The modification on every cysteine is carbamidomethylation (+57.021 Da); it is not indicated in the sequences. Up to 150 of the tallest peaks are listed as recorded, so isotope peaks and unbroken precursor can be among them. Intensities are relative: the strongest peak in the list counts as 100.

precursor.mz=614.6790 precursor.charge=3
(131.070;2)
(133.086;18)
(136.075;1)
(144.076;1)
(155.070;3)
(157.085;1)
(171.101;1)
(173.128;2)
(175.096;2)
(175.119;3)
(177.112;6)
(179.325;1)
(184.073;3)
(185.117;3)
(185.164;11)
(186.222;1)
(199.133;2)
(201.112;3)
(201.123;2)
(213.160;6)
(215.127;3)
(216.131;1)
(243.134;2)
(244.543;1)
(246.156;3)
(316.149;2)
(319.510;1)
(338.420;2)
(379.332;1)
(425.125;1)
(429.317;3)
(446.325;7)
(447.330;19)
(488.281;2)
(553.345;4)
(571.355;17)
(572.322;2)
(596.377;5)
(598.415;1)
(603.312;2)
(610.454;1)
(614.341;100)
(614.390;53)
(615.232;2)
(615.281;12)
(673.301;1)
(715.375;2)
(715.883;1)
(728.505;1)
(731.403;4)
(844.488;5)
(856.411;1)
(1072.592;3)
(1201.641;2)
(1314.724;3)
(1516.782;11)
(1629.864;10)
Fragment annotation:
* 175.119 = y1
* 246.156 = y2
* 488.281 = y4
* 603.312 = y5
* 731.403 = y6
* 844.488 = y7
* 1072.592 = y9
* 1201.641 = y10
* 1314.724 = y11
* 715.375 = y12^2
* 1516.782 = y13
* 1629.864 = y14
* 213.160 = b2
* 185.164 = a2
* 316.149 = internal ISD
* 715.883 = y12^2 M+1
Sequence: LVISDLEDLIKDLEAR
Confidence: almost certain
Mods: none | Chemical formula: C81H140N20O28 | Calculated monoisotopic mass: 1841.0146 Da | Precursor mass error: +0.3 ppm | Matched intensity: 19% | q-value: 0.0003 | Source protein: A-type ATP synthase subunit I (NCAV_0070, A0A2K5ANQ4) | Order taken from the database: L1-V2, D8-L9, L13-E14

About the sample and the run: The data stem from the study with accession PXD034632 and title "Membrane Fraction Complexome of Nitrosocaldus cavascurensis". Sample source (organism): Candidatus Nitrosocaldus cavascurensis. Recorded for this sample: material: cell membrane fraction; medium: freshwater medium with 1 mM ammonium chloride and 1 mM pyruvate; setting: bioreactor batch culture at 68 °C, pH 7.0; extract: n-dodecyl-beta-D-maltoside solubilized membrane proteins, blue-native PAGE gel bands. Proteolytic enzyme: trypsin. MS/MS acquired on Q Exactive HF. Note that fragments of known charge are reported as if singly charged.